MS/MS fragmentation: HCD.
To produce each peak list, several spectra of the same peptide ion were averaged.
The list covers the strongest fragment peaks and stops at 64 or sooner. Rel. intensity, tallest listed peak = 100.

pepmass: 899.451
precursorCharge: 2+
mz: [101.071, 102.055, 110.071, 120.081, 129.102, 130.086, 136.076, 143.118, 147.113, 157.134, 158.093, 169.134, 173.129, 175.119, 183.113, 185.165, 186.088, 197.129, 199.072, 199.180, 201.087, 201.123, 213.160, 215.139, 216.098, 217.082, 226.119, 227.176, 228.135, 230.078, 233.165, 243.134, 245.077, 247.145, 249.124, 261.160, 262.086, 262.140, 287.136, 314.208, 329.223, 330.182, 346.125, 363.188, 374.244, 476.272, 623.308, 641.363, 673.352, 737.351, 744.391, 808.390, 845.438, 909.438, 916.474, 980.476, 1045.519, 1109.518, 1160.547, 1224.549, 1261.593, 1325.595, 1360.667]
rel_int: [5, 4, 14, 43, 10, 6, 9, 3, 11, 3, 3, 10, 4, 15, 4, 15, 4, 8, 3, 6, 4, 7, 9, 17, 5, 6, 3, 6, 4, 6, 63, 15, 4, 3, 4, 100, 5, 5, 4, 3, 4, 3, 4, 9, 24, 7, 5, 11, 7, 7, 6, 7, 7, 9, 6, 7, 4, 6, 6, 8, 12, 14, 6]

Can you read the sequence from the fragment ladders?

The precursor at m/z 899.451 with charge 2+ has a neutral mass of 1796.887 Da.

The y series is read from the C-terminus and starts from water plus a proton (19.018):
y1 147.113: +128.095 = K
y2 262.140: +115.027 = D
y3 363.188: +101.048 = T
y4 476.272: +113.084 = L/I
y5 623.308: +147.036 = M(+15.99)
y6 737.351: +114.043 = N
y7 808.390: +71.039 = A
y8 909.438: +101.048 = T
y9 980.476: +71.038 = A
y10 1109.518: +129.042 = E
y11 1224.549: +115.031 = D
y12 1325.595: +101.046 = T
Difference between MH+ and the last y ion: 472.30 = an unassigned stretch

The b ladder begins at 1.007 (a proton) and is read from the N-terminus:
b2 261.160: +260.153 = a gap (could be F + L/I, in either order)
b3 374.244: +113.084 = L/I

The complement of y 1325.595 lies 99.06 from b 374.244: V

These singly charged ions give only part of the sequence: [260.153 Da]LVTDEATANM(ox)LTDK. L stands for leucine or isoleucine, which have the same mass.

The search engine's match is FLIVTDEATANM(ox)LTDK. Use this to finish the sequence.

260.153 Da is FL, whose residues add up to 260.152.
The peptide's calculated mass is 1796.887 Da.

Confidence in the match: 99%
Annotated peaks:
  261.160 b2
  233.165 a2
  120.081 imm(F)
  374.244 b3
  215.139 LT internal
  185.165 IV-CO internal
  1325.595 y12
  1261.593 y12-CH4SO
  147.113 y1
  129.102 y1-H2O
  909.438 y8
  213.160 IV internal
  363.188 y3
  197.129 LT-H2O internal
  1224.549 y11
  980.476 y9
  737.351 y6
  201.123 VT internal
  673.352 y6-CH4SO
  845.438 y8-CH4SO
  808.390 y7
  476.272 y4
  227.176 LI internal
  130.086 y1-NH3
  199.180 LI-CO internal
  916.474 y9-CH4SO
  1360.667 y13-CH4SO
  217.082 TD internal
  1160.547 y11-CH4SO
  744.391 y7-CH4SO
  1109.518 y10
  623.308 y5
  262.140 y2
  262.086 NM(ox) internal
  346.125 TDE internal
  183.113 VT-H2O internal
  287.136 TAN internal
  1045.519 y10-CH4SO
  186.088 AN internal
  201.087 EA internal
  102.055 imm(E)
  173.129 VT-CO internal
  245.077 DE internal
  158.093 AN-CO internal
  199.072 TD-H2O internal
  314.208 IVT internal